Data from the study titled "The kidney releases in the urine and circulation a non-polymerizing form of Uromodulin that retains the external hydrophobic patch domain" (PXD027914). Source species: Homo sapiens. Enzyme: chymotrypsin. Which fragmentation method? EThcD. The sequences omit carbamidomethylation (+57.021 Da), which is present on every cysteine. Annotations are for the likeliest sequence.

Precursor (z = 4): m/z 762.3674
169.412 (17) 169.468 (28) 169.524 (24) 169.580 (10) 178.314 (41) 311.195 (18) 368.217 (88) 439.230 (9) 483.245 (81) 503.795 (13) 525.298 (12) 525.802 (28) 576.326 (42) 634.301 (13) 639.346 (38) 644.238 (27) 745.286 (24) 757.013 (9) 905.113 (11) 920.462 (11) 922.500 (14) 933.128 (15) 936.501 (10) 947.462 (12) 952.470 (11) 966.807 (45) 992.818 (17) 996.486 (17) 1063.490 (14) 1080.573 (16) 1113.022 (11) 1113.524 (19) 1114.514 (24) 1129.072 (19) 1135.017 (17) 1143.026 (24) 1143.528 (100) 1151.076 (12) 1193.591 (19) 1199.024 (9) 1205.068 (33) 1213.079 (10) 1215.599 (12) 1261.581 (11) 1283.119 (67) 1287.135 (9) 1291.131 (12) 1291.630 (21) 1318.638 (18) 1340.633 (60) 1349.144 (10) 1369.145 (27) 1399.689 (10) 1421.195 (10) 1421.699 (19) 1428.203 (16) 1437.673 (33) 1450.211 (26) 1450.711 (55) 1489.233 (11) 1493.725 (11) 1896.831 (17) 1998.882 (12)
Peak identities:
634.301: y(5)
1213.079: y(20)++
1291.131: y(21)++ +R
1896.831: z(15)
1063.490: z(17)++ +KT
1113.022: z(18)++ +V
1205.068: z(20)++ +SP
1283.119: z(21)++ +R
1340.633: z(22)++ +D
1369.145: z(23)++ +G
1437.673: z(24)++ +H
311.195: c(2) +RH
368.217: c(3) +G
483.245: c(4) +D
639.346: c(5) +R
922.500: c(8) +SPV
525.802: c(9)++ +K
576.326: c(10)++ +T
1151.076: c(19)++
1215.599: c(20)++ +E
905.113: c(22)+++ +WP
1421.195: c(23)++ +Q
966.807: c(24)+++ +G
1998.882: z(16)+H
1113.524: z(18)++ isotope
1291.630: y(21)++ isotope
1421.699: c(23)++ isotope
Rank 1: RHGDRSPVKTYPKDPYQEEEWPQGF [near certain]
Elemental formula: C137H196N38O42; Monoisotopic mass: 3045.4369 Da; Source protein: Lysosomal acid phosphatase (ACP2, P11117)